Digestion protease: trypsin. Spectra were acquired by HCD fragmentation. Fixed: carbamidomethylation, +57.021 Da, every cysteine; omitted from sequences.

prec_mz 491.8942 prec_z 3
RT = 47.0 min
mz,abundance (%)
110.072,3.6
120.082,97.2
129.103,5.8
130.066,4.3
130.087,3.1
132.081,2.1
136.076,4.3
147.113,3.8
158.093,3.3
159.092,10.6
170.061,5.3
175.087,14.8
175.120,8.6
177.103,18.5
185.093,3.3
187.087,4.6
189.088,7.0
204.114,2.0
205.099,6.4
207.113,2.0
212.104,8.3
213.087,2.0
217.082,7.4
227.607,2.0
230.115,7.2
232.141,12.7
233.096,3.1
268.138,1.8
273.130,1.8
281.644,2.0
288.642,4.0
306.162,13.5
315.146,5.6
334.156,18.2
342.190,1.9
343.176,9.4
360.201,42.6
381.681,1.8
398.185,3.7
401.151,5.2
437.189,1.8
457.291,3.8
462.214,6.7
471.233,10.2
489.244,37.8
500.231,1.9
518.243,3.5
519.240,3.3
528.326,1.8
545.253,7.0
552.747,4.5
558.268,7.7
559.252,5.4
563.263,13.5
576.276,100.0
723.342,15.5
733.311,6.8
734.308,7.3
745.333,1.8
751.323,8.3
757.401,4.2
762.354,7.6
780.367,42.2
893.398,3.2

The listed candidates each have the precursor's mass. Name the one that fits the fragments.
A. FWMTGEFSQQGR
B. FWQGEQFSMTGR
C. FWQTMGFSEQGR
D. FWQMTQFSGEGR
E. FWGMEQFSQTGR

C - FWQTMGFSEQGR. Counting the matched b and y ions gives 4 for A, 5 for B, 12 for C, 5 for D and 3 for E.

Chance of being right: 0.99
Labelled peaks:
120.082 imm F
158.093 y1-NH3
159.092 imm W
175.120 y1
177.103 int(GF-CO)
189.088 int(SE-CO)
205.099 int(GF)
212.104 int(QT-H2O)
217.082 int(SE)
230.115 int(QT)
232.141 y2
233.096 int(TM)
288.642 y5^2+
306.162 a2
315.146 int(WQ)
334.156 b2
342.190 y3-H2O
343.176 y3-NH3
360.201 y3
381.681 y7-H2O^2+
437.189 int(TMGF)
462.214 b3
471.233 y4-H2O
489.244 y4
545.253 b4-H2O
558.268 y5-H2O
559.252 y5-NH3
563.263 b4
576.276 y5
723.342 y6
733.311 b6-H2O
751.323 b6
762.354 y7-H2O
780.367 y7
893.398 y8-H2O